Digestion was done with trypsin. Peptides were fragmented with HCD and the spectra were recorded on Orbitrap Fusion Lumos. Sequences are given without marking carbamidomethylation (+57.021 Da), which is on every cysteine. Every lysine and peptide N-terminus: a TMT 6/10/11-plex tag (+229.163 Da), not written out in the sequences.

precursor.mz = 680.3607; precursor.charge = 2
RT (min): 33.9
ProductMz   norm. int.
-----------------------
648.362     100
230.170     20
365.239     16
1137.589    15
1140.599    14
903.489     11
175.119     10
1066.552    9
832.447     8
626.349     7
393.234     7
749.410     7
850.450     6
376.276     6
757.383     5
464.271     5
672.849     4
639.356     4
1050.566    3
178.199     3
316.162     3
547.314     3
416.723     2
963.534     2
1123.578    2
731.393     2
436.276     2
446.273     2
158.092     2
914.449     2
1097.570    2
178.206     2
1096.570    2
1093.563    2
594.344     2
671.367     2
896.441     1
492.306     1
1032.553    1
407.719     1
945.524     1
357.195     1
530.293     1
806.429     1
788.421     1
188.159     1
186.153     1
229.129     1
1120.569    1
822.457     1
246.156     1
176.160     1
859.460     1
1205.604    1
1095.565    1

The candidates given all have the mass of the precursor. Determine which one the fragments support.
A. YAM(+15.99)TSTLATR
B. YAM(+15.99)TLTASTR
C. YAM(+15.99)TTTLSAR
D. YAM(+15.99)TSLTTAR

C = YAM(+15.99)TTTLSAR. Matched b and y fragment ions: 6 for A, 6 for B, 10 for C and 7 for D.

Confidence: secure, 99%
Fragment matches: y(6) (648.362) | tag ion (230.170) | a(1) (365.239) | y(9)-64 (903.489) | y(1) (175.119) | y(8)-64 (832.447) | b(1) (393.234) | y(7) (749.410) | b(6)-64 (850.450) | b(2) (464.271) | b(8)-64 (1050.566) | y(3)-17 (316.162) | y(5) (547.314) | b(7)-64 (963.534) | a(2) (436.276) | y(4) (446.273) | y(1)-17 (158.092) | b(6) (914.449) | y(8) (896.441) | y(5)-17 (530.293) | y(2)-17 (229.129) | y(2) (246.156)